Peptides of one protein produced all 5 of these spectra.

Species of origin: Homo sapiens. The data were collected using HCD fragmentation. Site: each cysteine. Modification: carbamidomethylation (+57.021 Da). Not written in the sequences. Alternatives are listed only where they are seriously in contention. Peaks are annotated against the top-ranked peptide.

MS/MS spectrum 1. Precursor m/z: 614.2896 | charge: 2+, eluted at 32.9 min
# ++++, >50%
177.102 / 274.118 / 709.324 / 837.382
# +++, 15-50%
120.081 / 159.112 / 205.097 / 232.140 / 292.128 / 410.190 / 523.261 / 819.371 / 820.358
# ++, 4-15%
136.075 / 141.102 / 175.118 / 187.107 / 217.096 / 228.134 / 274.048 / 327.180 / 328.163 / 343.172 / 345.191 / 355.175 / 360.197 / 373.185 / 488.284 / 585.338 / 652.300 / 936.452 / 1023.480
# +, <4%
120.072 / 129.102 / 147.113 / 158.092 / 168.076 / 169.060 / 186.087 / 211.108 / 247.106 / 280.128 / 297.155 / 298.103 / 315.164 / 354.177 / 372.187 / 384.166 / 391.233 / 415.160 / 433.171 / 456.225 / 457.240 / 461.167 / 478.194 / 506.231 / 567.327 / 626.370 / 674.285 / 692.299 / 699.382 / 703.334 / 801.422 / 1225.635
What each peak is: [(175.118, "y1 +R"), (232.140, "y2 +G"), (360.197, "y3 +Q"), (523.261, "y4 +Y"), (652.300, "y5 +E"), (709.324, "y6 +G"), (837.382, "y7 +Q"), (936.452, "y8 +V"), (1023.480, "y9 +S"), (205.097, "b2 +GF"), (292.128, "b3 +S"), (158.092, "y1-17"), (343.172, "y3-17"), (506.231, "y4-17"), (692.299, "y6-17"), (819.371, "y7-18"), (820.358, "y7-17"), (410.190, "y7-18^2"), (274.118, "b3-18"), (373.185, "b4-18"), (177.102, "a2"), (159.112, "int(SV-28)"), (186.087, "int(QG)"), (187.107, "int(SV)"), (228.134, "int(VQ)"), (297.155, "int(SVQ-18)"), (315.164, "int(SVQ)"), (372.187, "int(SVQG)"), (478.194, "int(QGEY)"), (120.081, "imm. F"), (136.075, "imm. Y")]
Sequences that fit:
1. GFSVQGEYQGR (confidence 0.99)

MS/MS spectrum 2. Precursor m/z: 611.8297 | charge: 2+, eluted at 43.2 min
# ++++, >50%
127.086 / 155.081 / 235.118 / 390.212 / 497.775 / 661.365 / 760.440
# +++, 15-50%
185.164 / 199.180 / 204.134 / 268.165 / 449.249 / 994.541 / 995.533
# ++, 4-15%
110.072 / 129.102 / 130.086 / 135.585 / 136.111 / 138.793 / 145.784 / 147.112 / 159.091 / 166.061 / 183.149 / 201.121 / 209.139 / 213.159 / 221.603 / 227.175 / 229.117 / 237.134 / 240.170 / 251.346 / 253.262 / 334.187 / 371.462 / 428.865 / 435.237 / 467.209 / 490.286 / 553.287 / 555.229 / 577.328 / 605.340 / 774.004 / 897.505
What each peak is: [(147.112, "y1 +K"), (204.134, "y2 +G"), (390.212, "y3 +W"), (661.365, "y6 +TAV"), (760.440, "y7 +V"), (449.249, "y8^2 +H"), (994.541, "y9 +P"), (497.775, "y9^2"), (229.117, "b2 +VE"), (129.102, "y1-18"), (130.086, "y1-17"), (553.287, "y10-18^2"), (201.121, "a2"), (209.139, "int(HV-28)"), (235.118, "int(PH)"), (237.134, "int(HV)"), (334.187, "int(PHV)"), (435.237, "int(PHVT)"), (605.340, "int(PHVTAV)"), (110.072, "imm. H"), (159.091, "imm. W")]
Sequences that fit:
1. VEPHVTAVWGK (confidence 0.99)

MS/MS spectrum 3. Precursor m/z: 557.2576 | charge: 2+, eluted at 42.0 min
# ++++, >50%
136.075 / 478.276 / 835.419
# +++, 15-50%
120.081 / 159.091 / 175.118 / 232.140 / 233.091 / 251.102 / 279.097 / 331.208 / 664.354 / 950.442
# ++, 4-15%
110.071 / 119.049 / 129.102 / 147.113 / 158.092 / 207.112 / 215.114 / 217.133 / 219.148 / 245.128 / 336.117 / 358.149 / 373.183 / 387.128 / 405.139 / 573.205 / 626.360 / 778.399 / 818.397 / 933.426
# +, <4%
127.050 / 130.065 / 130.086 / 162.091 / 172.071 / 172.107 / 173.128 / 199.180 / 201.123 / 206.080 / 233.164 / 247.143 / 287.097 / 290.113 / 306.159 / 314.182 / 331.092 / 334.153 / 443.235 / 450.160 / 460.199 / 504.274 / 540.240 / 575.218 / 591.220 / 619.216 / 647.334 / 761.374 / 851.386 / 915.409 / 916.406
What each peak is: [(175.118, "y1 +R"), (232.140, "y2 +G"), (331.208, "y3 +V"), (478.276, "y4 +F"), (664.354, "y5 +W"), (778.399, "y6 +N"), (835.419, "y7 +G"), (950.442, "y8 +D"), (279.097, "b2 +YD"), (336.117, "b3 +G"), (450.160, "b4 +N"), (158.092, "y1-17"), (215.114, "y2-17"), (314.182, "y3-17"), (647.334, "y5-17"), (761.374, "y6-17"), (818.397, "y7-17"), (933.426, "y8-17"), (619.216, "b5-17"), (251.102, "a2"), (172.071, "int(GN)"), (219.148, "int(FV-28)"), (247.143, "int(FV)"), (287.097, "int(DGN)"), (306.159, "int(WF-28)"), (334.153, "int(WF)"), (358.149, "int(GNW)"), (120.081, "imm. F"), (136.075, "imm. Y"), (159.091, "imm. W")]
Sequences that fit:
1. YDGNWFVGR (confidence 0.99)

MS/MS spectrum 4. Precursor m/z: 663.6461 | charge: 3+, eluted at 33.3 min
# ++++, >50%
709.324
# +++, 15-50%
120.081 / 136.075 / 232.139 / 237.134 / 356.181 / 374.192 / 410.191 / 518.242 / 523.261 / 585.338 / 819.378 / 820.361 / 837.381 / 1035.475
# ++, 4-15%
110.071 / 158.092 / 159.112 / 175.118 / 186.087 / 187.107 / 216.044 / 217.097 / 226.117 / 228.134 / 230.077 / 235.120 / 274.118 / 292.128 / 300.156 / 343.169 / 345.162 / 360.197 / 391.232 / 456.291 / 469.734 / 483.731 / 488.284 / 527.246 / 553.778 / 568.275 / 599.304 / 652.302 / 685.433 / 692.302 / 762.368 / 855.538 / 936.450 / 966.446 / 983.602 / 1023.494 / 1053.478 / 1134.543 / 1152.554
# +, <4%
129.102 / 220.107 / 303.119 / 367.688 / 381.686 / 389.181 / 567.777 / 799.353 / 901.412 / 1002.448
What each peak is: [(175.118, "y1 +R"), (232.139, "y2 +G"), (360.197, "y3 +Q"), (523.261, "y4 +Y"), (652.302, "y5 +E"), (709.324, "y6 +G"), (837.381, "y7 +Q"), (936.450, "y8 +V"), (237.134, "b2 +VH"), (374.192, "b3 +H"), (599.304, "b5 +PQ"), (300.156, "b5^2"), (762.368, "b6 +Y"), (381.686, "b6^2"), (966.446, "b8 +GF"), (483.731, "b8^2"), (1053.478, "b9 +S"), (527.246, "b9^2"), (1152.554, "b10 +V"), (158.092, "y1-17"), (343.169, "y3-17"), (692.302, "y6-17"), (820.361, "y7-17"), (356.181, "b3-18"), (1035.475, "b9-18"), (518.242, "b9-18^2"), (1134.543, "b10-18"), (567.777, "b10-18^2"), (159.112, "int(SV-28)"), (186.087, "int(QG)"), (187.107, "int(SV)"), (226.117, "int(PQ)"), (228.134, "int(VQ)"), (235.120, "int(HP)"), (292.128, "int(QY)"), (389.181, "int(PQY)"), (110.071, "imm. H"), (120.081, "imm. F"), (136.075, "imm. Y"), (568.275, "b10-18^2 M+1")]
Sequences that fit:
1. VHHPQYGFSVQGEYQGR (confidence 0.99)

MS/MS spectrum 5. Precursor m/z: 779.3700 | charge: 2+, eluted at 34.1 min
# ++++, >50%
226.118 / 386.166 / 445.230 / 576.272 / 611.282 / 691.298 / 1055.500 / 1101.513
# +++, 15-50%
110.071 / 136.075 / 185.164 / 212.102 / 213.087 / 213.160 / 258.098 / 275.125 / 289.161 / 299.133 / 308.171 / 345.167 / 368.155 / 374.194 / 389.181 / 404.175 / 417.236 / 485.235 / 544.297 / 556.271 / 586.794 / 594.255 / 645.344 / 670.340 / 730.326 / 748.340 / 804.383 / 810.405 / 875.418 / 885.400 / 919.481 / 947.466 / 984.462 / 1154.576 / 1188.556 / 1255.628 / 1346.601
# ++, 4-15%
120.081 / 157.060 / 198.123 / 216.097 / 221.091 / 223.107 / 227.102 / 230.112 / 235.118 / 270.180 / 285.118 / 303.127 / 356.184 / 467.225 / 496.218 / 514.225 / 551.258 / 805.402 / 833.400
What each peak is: [(223.107, "y2 +GF"), (386.166, "y3 +Y"), (514.225, "y4 +Q"), (611.282, "y5 +P"), (748.340, "y6 +H"), (885.400, "y7 +H"), (984.462, "y8 +V"), (1055.500, "y9 +A"), (1154.576, "y10 +V"), (1255.628, "y11 +T"), (303.127, "b3 +SSQ"), (404.175, "b4 +T"), (810.405, "b8"), (947.466, "b9 +H"), (586.794, "b11^2 +PQ"), (496.218, "y4-18"), (594.255, "y5-17"), (157.060, "b2-18"), (285.118, "b3-18"), (485.235, "b5-18"), (556.271, "b6-18"), (270.180, "int(VAV)"), (308.171, "int(AVH)"), (374.194, "int(VHH)"), (389.181, "int(PQY)"), (445.230, "int(AVHH)"), (110.071, "imm. H"), (120.081, "imm. F"), (136.075, "imm. Y")]
Sequences that fit:
1. SSQTVAVHHPQYGF (confidence 0.99)

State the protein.
Nectin-3 (NECTIN3, Q9NQS3).

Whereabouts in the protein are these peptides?
VEPHVTAVWGK (62-72), SSQTVAVHHPQYGF (98-111), VHHPQYGFSVQGEYQGR (104-120), GFSVQGEYQGR (110-120), YDGNWFVGR (276-284).

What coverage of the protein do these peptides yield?
43 of 549 residues covered (8%).